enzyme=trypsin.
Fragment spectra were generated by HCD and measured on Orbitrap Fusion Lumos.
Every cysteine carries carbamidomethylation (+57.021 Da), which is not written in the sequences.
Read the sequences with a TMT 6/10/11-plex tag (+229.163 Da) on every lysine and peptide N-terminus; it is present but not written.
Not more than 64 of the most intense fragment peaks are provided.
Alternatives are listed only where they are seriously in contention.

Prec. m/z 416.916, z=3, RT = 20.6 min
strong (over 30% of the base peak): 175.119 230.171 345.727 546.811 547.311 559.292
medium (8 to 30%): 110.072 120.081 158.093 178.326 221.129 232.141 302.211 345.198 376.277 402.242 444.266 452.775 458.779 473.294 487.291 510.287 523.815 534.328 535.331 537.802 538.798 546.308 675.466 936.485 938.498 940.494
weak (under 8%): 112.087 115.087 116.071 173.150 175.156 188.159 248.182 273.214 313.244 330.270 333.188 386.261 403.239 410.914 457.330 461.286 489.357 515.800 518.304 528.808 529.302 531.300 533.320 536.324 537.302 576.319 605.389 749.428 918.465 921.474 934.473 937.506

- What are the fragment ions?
  230.171 -> tag ion, 175.119 -> y(1), 345.727 -> y(4)^2, 559.292 -> b(3), 452.775 -> y(6)^2, 345.198 -> b(1), 487.291 -> b(5)^2, 444.266 -> b(2), 158.093 -> y(1)-17, 458.779 -> b(4)^2, 528.808 -> b(6)-18^2, 531.300 -> a(3), 112.087 -> imm. R-17, 403.239 -> y(5)^2, 410.914 -> parent-18^3, 529.302 -> b(6)-17^2, 333.188 -> y(3)

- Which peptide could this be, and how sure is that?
  DVDKGTR 99%

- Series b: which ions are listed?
  b1, b2, b3, b4 and b5.